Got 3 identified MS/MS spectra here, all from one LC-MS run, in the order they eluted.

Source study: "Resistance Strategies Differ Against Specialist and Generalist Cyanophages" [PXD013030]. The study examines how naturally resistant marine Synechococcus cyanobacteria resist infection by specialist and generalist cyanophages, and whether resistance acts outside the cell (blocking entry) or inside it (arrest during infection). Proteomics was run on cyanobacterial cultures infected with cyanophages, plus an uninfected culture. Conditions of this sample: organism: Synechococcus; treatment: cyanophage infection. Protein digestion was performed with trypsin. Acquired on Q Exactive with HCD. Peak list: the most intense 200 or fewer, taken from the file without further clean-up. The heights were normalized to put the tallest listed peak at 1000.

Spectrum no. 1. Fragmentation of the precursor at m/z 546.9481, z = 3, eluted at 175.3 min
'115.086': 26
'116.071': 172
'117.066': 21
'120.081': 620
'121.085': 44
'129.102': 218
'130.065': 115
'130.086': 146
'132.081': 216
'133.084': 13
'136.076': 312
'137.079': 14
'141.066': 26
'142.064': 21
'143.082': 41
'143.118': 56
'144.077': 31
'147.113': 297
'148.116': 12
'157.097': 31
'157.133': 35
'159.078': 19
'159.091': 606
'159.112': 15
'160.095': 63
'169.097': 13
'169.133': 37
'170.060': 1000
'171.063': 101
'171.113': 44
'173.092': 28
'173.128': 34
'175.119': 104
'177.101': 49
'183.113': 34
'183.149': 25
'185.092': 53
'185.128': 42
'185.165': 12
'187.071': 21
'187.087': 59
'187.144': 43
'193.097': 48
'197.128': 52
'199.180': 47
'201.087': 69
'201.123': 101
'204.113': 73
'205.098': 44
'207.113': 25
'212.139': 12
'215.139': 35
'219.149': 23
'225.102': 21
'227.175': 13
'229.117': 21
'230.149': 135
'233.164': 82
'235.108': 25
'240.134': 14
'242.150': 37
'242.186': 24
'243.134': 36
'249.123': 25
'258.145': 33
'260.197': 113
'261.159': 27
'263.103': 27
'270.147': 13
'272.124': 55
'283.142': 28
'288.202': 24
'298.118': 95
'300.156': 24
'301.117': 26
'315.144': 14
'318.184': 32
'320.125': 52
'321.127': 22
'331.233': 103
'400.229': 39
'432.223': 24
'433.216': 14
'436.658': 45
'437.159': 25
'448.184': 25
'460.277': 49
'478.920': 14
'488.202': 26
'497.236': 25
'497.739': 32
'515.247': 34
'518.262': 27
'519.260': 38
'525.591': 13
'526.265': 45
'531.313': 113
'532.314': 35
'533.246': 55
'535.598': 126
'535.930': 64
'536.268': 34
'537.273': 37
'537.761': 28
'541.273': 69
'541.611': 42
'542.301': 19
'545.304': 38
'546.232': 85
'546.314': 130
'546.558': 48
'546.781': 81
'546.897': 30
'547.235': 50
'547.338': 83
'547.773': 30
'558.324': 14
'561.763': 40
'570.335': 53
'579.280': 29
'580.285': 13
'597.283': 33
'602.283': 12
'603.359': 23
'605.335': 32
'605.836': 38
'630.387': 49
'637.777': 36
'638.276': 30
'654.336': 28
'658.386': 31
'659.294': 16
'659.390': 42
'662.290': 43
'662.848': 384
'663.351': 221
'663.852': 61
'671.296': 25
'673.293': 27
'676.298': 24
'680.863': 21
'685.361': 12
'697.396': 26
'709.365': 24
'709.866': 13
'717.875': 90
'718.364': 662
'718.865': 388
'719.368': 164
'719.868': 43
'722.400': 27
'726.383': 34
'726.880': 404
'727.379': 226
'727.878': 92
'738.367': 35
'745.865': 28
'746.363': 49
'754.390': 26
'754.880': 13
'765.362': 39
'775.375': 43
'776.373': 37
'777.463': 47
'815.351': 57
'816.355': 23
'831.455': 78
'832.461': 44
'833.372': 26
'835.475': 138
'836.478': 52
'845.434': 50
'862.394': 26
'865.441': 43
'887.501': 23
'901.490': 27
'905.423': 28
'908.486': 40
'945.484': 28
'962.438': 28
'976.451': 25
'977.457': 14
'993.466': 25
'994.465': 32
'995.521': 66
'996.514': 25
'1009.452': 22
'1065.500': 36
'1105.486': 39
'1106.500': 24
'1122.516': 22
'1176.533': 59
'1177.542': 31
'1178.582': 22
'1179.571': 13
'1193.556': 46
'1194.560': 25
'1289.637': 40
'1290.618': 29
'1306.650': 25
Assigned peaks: 147.113: y1 +K | 260.197: y2 +I | 331.233: y3 +A | 460.277: y4 +E | 531.313: y5 +A | 630.387: y6 +V | 605.335: y10++ | 662.848: y11++ +N[Deamidated] | 726.880: y12++ +Q | 315.144: b2 +WQ | 1009.452: b7 | 129.102: y1-H2O | 130.086: y1-NH3 | 242.186: y2-H2O | 654.336: y11-NH3++ | 717.875: y12-H2O++ | 718.364: y12-NH3++ | 298.118: b2-NH3 | 541.273: precursor-NH3+++ | 143.118: internal VA-CO | 157.133: internal AI-CO | 171.113: internal VA | 173.092: internal AE-CO | 185.128: internal AI | 201.087: internal AE | 272.124: internal AEA | 300.156: internal VAE | 318.184: internal FVA | 433.216: internal RFE | 580.285: internal RFEF | 120.081: imm(F) | 159.091: imm(W) | 121.085: imm(F) iso1 | 148.116: y1 iso1 | 160.095: imm(W) iso1 | 532.314: y5 iso1 | 541.611: precursor-NH3+++ iso1 | 605.836: y10++ iso1 | 663.351: y11++ iso1 | 663.852: y11++ iso2 | 718.865: y12-NH3++ iso1 | 719.368: y12-NH3++ iso2 | 719.868: y12-NH3++ iso3 | 727.379: y12++ iso1 | 727.878: y12++ iso2
Peptide matches: {"WQN[Deamidated]RFEFVAEAIK": "probable"}
Molecular formula: C77H111N19O21; Calculated mass: 1637.8202 Da; Explained intensity: 45%; Bonds covered: 9 of 12

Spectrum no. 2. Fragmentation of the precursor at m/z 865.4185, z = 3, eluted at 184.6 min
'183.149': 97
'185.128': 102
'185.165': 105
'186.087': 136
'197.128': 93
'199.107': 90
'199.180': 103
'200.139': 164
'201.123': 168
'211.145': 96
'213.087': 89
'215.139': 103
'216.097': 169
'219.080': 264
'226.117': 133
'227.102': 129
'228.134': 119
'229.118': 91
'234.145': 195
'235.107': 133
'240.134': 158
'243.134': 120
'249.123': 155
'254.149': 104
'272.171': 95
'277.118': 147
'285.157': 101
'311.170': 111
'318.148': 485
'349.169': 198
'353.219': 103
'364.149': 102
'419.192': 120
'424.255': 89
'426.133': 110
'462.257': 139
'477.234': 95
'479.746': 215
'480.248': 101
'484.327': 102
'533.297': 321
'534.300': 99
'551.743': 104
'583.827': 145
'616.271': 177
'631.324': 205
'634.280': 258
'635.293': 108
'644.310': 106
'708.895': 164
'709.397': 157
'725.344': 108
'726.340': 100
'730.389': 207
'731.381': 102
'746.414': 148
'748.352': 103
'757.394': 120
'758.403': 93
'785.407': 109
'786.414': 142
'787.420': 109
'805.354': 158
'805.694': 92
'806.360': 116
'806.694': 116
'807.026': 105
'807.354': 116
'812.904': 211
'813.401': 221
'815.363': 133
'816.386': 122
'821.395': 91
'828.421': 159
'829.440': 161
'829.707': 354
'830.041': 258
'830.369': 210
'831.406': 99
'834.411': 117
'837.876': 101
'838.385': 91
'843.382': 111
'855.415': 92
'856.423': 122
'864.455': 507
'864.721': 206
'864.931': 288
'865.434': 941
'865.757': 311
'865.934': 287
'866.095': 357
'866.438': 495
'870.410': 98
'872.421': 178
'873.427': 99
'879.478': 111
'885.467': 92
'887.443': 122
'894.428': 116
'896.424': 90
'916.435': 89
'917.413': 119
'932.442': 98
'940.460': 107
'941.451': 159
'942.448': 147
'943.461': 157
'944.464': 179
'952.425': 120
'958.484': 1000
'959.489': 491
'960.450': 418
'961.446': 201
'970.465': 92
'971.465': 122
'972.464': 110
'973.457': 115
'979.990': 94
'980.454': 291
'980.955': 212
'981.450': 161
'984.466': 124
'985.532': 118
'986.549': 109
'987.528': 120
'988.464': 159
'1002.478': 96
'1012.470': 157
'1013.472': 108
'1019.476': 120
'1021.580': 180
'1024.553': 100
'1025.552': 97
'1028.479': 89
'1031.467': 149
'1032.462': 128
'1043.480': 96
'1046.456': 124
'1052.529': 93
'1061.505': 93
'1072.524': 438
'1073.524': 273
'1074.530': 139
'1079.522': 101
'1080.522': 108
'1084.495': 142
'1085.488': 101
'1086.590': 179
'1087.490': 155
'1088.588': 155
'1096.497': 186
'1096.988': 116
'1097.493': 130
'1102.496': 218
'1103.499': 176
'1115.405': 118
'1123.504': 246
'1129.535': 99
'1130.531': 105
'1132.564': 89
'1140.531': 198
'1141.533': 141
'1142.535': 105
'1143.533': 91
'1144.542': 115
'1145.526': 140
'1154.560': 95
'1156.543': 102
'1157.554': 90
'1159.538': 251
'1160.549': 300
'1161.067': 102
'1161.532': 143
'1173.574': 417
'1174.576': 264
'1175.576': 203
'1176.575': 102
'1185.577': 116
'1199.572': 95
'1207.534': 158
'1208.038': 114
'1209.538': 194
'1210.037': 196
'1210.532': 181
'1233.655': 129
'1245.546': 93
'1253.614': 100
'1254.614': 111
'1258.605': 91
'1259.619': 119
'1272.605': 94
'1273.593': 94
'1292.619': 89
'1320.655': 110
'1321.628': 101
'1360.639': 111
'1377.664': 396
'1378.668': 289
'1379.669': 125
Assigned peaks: 234.145: y2 +SK | 349.169: y3 +D | 462.257: y4 +L | 533.297: y5 +A | 746.414: y7 +NV | 958.484: y9 +PD | 479.746: y9++ | 1072.524: y10 +N | 1173.574: y11 +T | 1320.655: y12 +F | 1377.664: y13 +G | 979.990: y19++ | 219.080: b2 +M[Oxidation]A | 318.148: b3 +V | 419.192: b4 +T | 634.280: b7 +GGT | 917.413: b9 +PW | 988.464: b10 +A | 1102.496: b12 +GG | 1272.605: b14 +LG | 940.460: y9-H2O | 941.451: y9-NH3 | 1156.543: y11-NH3 | 1360.639: y13-NH3 | 971.465: y19-NH3++ | 1129.535: y23-NH3++ | 254.149: b3-CH4SO | 616.271: b7-H2O | 1084.495: b12-H2O | 1254.614: b14-H2O | 186.087: internal AGG | 216.097: internal TGG | 228.134: internal GGL | 285.157: internal NVA | 480.248: y9++ iso1 | 534.300: y5 iso1 | 942.448: y9-NH3 iso1 | 959.489: y9 iso1 | 1073.524: y10 iso1 | 1074.530: y10 iso2 | 1103.499: b12 iso1 | 1157.554: y11-NH3 iso1 | 1174.576: y11 iso1 | 1175.576: y11 iso2 | 1176.575: y11 iso3 | 1378.668: y13 iso1 | 1379.669: y13 iso2
Peptide matches: {"M[Oxidation]AVTGGTPWAGGLGFTNPDNVALDSK as its M+2 isotope": "secure"}
Molecular formula: C113H174N30O38S; Calculated mass: 2591.2326 Da; Explained intensity: 30%; Bonds covered: 17 of 25

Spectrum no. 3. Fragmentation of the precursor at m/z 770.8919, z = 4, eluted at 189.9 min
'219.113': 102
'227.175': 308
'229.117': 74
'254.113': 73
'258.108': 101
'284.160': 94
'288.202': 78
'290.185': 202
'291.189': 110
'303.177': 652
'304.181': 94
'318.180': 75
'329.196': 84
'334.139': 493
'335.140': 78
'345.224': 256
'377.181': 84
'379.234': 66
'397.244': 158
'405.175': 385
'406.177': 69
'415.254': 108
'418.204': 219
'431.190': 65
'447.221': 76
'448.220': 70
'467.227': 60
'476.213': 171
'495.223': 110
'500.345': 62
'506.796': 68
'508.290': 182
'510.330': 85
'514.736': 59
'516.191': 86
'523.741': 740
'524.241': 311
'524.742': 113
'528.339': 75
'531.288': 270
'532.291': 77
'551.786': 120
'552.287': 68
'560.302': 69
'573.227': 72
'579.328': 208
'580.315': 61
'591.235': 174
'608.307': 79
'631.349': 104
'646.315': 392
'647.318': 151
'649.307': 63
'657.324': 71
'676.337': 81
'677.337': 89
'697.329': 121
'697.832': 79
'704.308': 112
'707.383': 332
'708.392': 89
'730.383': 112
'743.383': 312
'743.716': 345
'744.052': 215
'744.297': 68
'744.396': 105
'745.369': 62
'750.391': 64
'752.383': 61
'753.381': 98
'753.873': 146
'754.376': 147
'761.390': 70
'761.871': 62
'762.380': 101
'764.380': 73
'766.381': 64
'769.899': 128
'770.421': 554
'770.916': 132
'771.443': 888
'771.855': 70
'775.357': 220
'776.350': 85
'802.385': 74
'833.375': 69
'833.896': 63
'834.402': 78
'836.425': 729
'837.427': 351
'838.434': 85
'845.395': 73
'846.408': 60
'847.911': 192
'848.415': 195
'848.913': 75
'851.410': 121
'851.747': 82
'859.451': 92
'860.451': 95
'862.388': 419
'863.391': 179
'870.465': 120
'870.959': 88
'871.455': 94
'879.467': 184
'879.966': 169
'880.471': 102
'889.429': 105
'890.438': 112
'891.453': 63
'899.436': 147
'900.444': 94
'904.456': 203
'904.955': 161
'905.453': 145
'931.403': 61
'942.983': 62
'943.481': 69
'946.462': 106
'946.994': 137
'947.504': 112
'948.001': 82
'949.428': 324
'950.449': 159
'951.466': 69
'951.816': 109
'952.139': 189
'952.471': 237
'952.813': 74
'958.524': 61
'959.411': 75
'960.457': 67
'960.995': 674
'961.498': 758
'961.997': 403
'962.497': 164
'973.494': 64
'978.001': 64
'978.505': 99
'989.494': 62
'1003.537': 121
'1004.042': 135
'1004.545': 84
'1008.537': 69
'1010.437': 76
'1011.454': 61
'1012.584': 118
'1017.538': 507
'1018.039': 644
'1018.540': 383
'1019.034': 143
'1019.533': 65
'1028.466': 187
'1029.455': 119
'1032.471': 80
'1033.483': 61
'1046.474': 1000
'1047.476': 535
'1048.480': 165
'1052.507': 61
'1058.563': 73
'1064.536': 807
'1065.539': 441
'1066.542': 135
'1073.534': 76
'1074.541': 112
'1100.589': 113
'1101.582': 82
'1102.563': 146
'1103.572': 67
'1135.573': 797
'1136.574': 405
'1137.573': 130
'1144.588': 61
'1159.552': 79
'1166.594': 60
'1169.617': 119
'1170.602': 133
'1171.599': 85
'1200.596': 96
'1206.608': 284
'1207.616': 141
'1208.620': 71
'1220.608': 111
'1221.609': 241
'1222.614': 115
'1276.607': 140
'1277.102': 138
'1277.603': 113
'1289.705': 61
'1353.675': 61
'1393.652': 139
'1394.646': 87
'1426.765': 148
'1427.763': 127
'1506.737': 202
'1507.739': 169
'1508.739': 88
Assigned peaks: 303.177: y2 +QR | 418.204: y3 +D | 531.288: y4 +L | 646.315: y5 +D | 775.357: y6 +E | 862.388: y7 +S | 949.428: y8 +S | 1046.474: y9 +P | 523.741: y9++ | 1159.552: y10 +L | 1052.507: y18++ | 1276.607: y22++ | 851.410: y22+++ | 989.494: y26+++ | 227.175: b2 +LL | 415.254: b4 +ST | 528.339: b5 +I | 1289.705: b12 | 1426.765: b13 +H | 879.467: b16++ +PSF | 960.995: b17++ +Y | 1017.538: b18++ +L | 931.403: y8-H2O | 1028.466: y9-H2O | 1029.455: y9-NH3 | 514.736: y9-H2O++ | 397.244: b4-H2O | 510.330: b5-H2O | 870.465: b16-H2O++ | 1008.537: b18-H2O++ | 500.345: a5 | 766.381: precursor-NH3++++ | 495.223: internal PSFY | 516.191: internal PSSED | 608.307: internal PSFYL | 304.181: y2 iso1 | 524.241: y9++ iso1 | 524.742: y9++ iso2 | 532.291: y4 iso1 | 647.318: y5 iso1 | 851.747: y22+++ iso1 | 863.391: y7 iso1 | 870.959: b16-H2O++ iso1 | 871.455: b16-H2O++ iso2 | 879.966: b16++ iso1 | 880.471: b16++ iso2 | 961.498: b17++ iso1 | 961.997: b17++ iso2 | 962.497: b17++ iso3 | 1018.039: b18++ iso1 | 1018.540: b18++ iso2 | 1019.034: b18++ iso3 | 1047.476: y9 iso1 | 1048.480: y9 iso2 | 1277.102: y22++ iso1 | 1277.603: y22++ iso2 | 1427.763: b13 iso1
Peptide matches: {"LLSTIPDHVAELHPSFYLPSSEDLDQR as its M+1 isotope": "secure"}
Molecular formula: C138H211N35O45; Calculated mass: 3078.5298 Da; Explained intensity: 39%; Bonds covered: 17 of 26